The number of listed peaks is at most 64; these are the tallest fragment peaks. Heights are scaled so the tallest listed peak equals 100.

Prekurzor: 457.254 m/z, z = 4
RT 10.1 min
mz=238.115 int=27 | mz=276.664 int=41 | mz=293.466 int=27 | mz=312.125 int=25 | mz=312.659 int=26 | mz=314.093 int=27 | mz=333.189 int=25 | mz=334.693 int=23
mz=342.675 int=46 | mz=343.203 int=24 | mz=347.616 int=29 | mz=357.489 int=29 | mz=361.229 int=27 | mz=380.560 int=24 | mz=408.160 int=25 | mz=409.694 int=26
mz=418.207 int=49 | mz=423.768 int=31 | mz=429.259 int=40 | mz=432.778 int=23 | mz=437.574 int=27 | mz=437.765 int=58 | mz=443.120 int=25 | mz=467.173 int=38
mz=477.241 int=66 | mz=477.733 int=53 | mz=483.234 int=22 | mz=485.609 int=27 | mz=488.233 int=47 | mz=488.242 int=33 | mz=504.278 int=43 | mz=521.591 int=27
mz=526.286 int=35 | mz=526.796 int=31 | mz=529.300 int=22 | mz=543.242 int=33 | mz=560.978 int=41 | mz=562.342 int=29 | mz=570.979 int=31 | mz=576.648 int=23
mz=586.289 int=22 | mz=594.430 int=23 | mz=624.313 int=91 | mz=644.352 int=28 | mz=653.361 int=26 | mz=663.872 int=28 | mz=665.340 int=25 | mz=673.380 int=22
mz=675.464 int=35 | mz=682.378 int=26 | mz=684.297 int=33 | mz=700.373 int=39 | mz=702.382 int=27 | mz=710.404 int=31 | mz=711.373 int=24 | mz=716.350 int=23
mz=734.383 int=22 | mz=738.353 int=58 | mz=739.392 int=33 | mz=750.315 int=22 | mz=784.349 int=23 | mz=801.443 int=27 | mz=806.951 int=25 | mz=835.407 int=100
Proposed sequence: VNSAKIIKHPNFNSRT (0.90)
Molecular formula: C80H132N26O23
Share of listed intensity explained: 27%
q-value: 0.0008
Observed mass: 1824.987 Da
Residues the ladder does not order: V1-N2, S3-A4, I6-H9, N13-T16
Peak labels: 835.407 = y7, 624.313 = y5, 477.241 = y4, 738.353 = y6, 477.733 = y8-H2O(2+), 418.207 = y7(2+), 663.872 = y11(2+), 485.609 = y12(3+), 409.694 = y7-NH3(2+), 312.659 = y5(2+), 806.951 = y14(2+), 716.350 = internal PNFNSR

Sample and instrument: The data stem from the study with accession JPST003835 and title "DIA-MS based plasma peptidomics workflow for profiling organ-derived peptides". Origin (species): Mus musculus. Experimental condition: material: pancreas; extract: endogenous peptide extract. No digest: the peptides were measured without adding a protease. MS/MS acquired on timsTOF HT.